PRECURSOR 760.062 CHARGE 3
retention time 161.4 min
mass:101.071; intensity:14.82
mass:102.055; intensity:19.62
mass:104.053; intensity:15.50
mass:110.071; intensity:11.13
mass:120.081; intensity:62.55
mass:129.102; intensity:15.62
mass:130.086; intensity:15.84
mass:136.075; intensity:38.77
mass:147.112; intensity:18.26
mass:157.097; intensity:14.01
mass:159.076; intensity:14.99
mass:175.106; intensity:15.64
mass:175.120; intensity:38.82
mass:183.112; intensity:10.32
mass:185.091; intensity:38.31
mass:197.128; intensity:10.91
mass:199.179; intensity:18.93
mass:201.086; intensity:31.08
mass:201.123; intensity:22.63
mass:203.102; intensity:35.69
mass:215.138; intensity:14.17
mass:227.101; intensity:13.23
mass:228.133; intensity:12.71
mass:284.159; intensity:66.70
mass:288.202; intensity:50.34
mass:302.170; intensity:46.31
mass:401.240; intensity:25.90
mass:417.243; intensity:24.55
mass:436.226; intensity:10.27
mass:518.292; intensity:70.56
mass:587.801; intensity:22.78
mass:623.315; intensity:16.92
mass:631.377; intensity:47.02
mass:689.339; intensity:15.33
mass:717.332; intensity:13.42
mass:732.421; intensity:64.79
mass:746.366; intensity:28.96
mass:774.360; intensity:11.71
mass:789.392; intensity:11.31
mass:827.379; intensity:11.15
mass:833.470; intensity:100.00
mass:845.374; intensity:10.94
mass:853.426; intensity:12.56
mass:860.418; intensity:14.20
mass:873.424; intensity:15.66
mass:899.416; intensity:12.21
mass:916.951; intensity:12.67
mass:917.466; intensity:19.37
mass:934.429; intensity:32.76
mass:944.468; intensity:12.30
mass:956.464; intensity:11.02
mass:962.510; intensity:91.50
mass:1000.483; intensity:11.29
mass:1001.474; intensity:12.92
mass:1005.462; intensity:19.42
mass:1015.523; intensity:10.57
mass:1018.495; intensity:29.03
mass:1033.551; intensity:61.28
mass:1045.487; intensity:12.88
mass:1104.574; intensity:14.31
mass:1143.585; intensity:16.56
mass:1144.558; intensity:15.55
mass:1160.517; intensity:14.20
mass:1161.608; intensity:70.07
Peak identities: imm(Q) = 101.071; imm(E) = 102.055; VG-28 internal = 129.102; VG internal = 157.097; SA internal = 159.076; a2 = 175.106; y1 = 175.120; TV-18 internal = 183.112; b2-18 = 185.091; TL-18 internal = 197.128; AE internal = 201.086; TV internal = 201.123; b2 = 203.102; TL internal = 215.138; VGA internal = 228.133; b3-18 = 284.159; y2 = 288.202; b3 = 302.170; b4 = 401.240; y3 = 417.243; y4 = 518.292; y5 = 631.377; y6 = 732.421; y7 = 833.470; y8 = 962.510; b10-18 = 1000.483; b10-17 = 1001.474; y9-18 = 1015.523; b10 = 1018.495; y9 = 1033.551; y10 = 1104.574; y11-18 = 1143.585; y11 = 1161.608
First choice: TTVVTTQSAEVGAAETTLTELR
Estimated confidence: 99%
Modifications: none | Chemical formula: C95H164N26O38 | Share of listed intensity explained: 67% | Cleavages seen: 15 of 21 | Source protein: Keratin, type I cytoskeletal 18 (KRT18, P05783) | Taxon: Homo sapiens

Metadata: Origin (species): Homo sapiens. Experimental condition: material: colorectal tissue, microdissected cells (FFPE); clinical group: cancer. The spectra were recorded with HCD fragmentation.